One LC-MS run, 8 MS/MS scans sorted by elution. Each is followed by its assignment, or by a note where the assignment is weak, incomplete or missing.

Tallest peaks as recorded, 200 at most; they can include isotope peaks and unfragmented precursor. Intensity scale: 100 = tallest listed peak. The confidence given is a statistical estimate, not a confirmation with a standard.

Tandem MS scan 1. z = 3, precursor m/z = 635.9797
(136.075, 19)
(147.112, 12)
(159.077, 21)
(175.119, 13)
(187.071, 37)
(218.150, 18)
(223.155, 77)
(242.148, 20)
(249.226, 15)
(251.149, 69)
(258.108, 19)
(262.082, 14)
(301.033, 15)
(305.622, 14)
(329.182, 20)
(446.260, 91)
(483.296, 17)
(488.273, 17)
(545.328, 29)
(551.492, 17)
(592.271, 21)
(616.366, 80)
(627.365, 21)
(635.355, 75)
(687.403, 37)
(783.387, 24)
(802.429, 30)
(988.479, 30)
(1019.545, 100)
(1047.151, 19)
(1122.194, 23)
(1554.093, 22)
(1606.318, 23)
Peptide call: AKFENAGEADADAAVVEAK
Estimated confidence: 0.90
Next best: none in contention
PTMs: none
Bonds covered: 7 of 18
Labelled peaks: 147.11 y1; 218.15 y2; 242.15 internal AAV; 258.11 internal AGE; 329.18 y3-H2O; 446.26 y4; 545.33 y5; 616.37 y6; 687.40 y7; 802.43 y8

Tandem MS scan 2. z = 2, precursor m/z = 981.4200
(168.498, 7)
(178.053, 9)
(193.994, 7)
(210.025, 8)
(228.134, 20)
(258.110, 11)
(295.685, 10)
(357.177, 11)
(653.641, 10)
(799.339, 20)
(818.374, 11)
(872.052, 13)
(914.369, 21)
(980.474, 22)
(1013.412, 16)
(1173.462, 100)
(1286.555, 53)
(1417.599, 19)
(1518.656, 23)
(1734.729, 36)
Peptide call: VQESTMIC(cam)VDNSEYMR
Estimated confidence: 0.99
Next best: none in contention
PTMs: carbamidomethylation on C8
Bonds covered: 8 of 15
Labelled peaks: 228.13 b2; 258.11 internal QE; 357.18 b3; 799.34 y6; 914.37 y7; 1173.46 y9; 1286.56 y10; 1417.60 y11; 1518.66 y12; 1734.73 y14

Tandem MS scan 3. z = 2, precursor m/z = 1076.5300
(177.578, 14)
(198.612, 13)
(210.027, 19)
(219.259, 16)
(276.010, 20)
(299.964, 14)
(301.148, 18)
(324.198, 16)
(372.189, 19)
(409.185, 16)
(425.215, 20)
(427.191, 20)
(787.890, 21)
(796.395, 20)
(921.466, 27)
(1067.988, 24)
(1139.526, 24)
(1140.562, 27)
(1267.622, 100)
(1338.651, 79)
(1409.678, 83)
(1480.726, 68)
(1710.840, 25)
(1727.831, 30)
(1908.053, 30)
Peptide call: ATQAATQAAAGAAFNQATQGRF
Estimated confidence: 0.90
Next best: none in contention
PTMs: none
Bonds covered: 7 of 21
Labelled peaks: 301.15 b3; 372.19 b4; 425.22 b5-H2O; 796.40 b9-H2O; 921.47 y8; 1267.62 y12; 1338.65 y13; 1409.68 y14; 1480.73 y15

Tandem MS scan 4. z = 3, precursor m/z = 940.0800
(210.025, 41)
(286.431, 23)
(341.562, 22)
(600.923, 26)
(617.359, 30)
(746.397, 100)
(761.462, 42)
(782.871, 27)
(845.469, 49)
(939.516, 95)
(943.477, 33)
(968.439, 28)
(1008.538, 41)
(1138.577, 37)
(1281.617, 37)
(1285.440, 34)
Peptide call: NFFGGGQQDEDEDNGAEYVETLVER
Estimated confidence: 0.60
Next best: none in contention
Labelled peaks: 617.36 y5; 746.40 y6; 845.47 y7; 1008.54 y8

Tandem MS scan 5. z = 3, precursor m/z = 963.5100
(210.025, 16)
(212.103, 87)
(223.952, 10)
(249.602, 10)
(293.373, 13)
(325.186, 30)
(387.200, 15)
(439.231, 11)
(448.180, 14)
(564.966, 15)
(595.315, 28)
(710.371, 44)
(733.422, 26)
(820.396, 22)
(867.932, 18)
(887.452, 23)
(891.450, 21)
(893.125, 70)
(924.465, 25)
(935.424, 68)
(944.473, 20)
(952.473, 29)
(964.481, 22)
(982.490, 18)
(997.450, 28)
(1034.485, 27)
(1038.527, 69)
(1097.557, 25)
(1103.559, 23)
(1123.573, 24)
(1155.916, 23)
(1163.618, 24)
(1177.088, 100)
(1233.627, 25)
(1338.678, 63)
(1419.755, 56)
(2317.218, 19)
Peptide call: VLPNLFELDLSNNPSLGLLEDYREK
Estimated confidence: 0.90
Next best: none in contention
PTMs: none
Bonds covered: 7 of 24
Labelled peaks: 325.19 internal LPN; 595.32 y4; 710.37 y12++; 867.93 y15++; 924.47 y16++; 935.42 y7-NH3; 952.47 y7; 1038.53 y18++; 1338.68 y23++; 1419.76 y12

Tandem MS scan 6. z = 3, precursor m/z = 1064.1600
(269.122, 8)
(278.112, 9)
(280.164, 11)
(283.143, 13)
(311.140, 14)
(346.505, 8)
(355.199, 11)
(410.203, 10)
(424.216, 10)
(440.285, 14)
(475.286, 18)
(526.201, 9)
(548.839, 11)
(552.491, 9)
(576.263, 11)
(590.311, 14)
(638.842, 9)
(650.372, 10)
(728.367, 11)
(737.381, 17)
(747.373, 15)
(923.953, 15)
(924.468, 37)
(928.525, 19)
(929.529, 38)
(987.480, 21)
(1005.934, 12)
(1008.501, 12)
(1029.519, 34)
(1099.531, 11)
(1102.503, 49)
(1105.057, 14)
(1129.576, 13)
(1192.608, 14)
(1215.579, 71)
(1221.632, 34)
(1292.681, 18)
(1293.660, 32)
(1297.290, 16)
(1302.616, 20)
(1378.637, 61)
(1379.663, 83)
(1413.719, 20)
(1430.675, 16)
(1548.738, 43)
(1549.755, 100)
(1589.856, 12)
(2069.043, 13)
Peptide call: FYVMNGENYELIDTAQSIDSYFDTVQK
Estimated confidence: 0.90
Next best: none in contention
PTMs: none
Bonds covered: 10 of 26
Labelled peaks: 283.14 a2; 311.14 b2; 410.20 b3; 475.29 y4; 590.31 y5; 737.38 y6; 987.48 y8; 1102.50 y9; 1215.58 y10; 1302.62 y11; 1430.68 y12

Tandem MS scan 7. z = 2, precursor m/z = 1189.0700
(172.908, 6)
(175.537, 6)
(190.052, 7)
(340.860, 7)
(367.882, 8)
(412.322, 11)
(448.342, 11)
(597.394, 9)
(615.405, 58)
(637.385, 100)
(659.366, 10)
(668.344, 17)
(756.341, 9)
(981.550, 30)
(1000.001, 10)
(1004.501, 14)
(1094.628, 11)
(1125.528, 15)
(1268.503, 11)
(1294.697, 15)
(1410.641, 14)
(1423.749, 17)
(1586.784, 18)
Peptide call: GAWPDYTYEEALTLVYQVMK
Estimated confidence: 0.90
Next best: none in contention
PTMs: none
Bonds covered: 6 of 19
Labelled peaks: 668.34 y5; 981.55 y8; 1094.63 y9; 1294.70 y11; 1423.75 y12; 1586.78 y13

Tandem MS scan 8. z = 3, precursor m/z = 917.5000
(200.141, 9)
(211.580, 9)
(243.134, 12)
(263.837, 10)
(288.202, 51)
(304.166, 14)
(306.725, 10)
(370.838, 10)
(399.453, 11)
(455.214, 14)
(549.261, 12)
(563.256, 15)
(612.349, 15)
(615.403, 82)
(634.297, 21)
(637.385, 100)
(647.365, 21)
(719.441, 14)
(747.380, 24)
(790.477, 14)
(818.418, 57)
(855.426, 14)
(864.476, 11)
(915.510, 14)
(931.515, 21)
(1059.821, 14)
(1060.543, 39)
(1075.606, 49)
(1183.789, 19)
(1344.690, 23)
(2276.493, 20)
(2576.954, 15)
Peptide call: LPQPVIAAIDGFALGGGLELALAC(cam)DIR
Estimated confidence: 0.90
Next best: none in contention
PTMs: carbamidomethylation on C24
Bonds covered: 10 of 26
Labelled peaks: 243.13 internal LE; 288.20 y2; 563.26 y4; 634.30 y5; 719.44 b7; 747.38 y6; 790.48 b8; 818.42 y7; 1060.54 y9; 1075.61 b11; 1344.69 y13

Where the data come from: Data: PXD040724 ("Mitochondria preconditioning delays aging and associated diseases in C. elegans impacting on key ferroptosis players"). The sample under study is from Caenorhabditis elegans. The study asks whether mild iron depletion, through frataxin silencing or the iron chelator bipyridine, protects C. elegans against hypoxia-, age- and proteotoxicity-induced neuromuscular decline, possibly by counteracting ferroptosis. Proteomics of worm lysates was used to examine the mechanism. Experimental condition: material: whole worms; extract: tryptic digest of worm lysate. Digestion was done with trypsin. Measurements were performed with Q Exactive as the instrument.